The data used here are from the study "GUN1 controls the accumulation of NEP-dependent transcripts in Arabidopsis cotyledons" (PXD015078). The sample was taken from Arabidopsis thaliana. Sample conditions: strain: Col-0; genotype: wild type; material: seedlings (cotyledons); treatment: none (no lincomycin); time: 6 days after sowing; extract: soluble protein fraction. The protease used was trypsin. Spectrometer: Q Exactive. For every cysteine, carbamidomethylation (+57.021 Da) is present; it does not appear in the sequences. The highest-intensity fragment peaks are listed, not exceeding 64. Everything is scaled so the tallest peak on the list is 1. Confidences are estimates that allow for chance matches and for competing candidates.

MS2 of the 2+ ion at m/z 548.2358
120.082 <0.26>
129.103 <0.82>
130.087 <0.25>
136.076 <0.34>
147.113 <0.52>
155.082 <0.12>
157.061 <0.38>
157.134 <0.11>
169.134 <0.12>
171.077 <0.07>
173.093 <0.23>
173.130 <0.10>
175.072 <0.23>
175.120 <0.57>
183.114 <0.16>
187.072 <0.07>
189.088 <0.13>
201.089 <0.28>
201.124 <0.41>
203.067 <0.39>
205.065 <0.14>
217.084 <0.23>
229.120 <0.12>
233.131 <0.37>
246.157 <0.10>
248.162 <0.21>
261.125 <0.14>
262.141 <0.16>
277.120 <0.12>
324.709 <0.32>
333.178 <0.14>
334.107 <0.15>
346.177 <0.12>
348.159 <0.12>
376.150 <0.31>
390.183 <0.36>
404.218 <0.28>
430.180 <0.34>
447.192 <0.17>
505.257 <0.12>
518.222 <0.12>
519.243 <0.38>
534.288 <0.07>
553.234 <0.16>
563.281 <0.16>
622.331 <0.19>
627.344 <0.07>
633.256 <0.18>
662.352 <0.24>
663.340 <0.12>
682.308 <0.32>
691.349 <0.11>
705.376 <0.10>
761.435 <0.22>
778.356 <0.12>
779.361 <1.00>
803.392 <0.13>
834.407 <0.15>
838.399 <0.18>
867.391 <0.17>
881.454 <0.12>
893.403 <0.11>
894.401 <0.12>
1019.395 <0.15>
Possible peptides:
1. SDNPYDAADK (high, 99%)
PTMs: none
Molecular formula: C45H66N12O20
Explained intensity: 42%
Bond coverage: 8 of 9
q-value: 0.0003
Peak annotations:
120.082 <0.26> [none]
129.103 <0.82> [y1-18]
130.087 <0.25> [y1-17]
136.076 <0.34> [Imm-Y]
147.113 <0.52> [y1]
155.082 <0.12> [none]
157.061 <0.38> [none]
157.134 <0.11> [none]
169.134 <0.12> [none]
171.077 <0.07> [none]
173.093 <0.23> [none]
173.130 <0.10> [none]
175.072 <0.23> [a2]
175.120 <0.57> [none]
183.114 <0.16> [none]
187.072 <0.07> [none]
189.088 <0.13> [none]
201.089 <0.28> [none]
201.124 <0.41> [none]
203.067 <0.39> [b2]
205.065 <0.14> [none]
217.084 <0.23> [none]
229.120 <0.12> [none]
233.131 <0.37> [none]
246.157 <0.10> [none]
248.162 <0.21> [none]
261.125 <0.14> [none]
262.141 <0.16> [y2]
277.120 <0.12> [none]
324.709 <0.32> [none]
333.178 <0.14> [y3]
334.107 <0.15> [none]
346.177 <0.12> [none]
348.159 <0.12> [none]
376.150 <0.31> [internal-PYD]
390.183 <0.36> [y7^2+]
404.218 <0.28> [y4]
430.180 <0.34> [none]
447.192 <0.17> [internal-PYDA]
505.257 <0.12> [none]
518.222 <0.12> [none]
519.243 <0.38> [y5]
534.288 <0.07> [none]
553.234 <0.16> [none]
563.281 <0.16> [none]
622.331 <0.19> [none]
627.344 <0.07> [none]
633.256 <0.18> [internal-PYDAAD]
662.352 <0.24> [none]
663.340 <0.12> [none]
682.308 <0.32> [y6]
691.349 <0.11> [none]
705.376 <0.10> [none]
761.435 <0.22> [none]
778.356 <0.12> [none]
779.361 <1.00> [y7]
803.392 <0.13> [none]
834.407 <0.15> [none]
838.399 <0.18> [none]
867.391 <0.17> [none]
881.454 <0.12> [none]
893.403 <0.11> [y8]
894.401 <0.12> [none]
1019.395 <0.15> [none]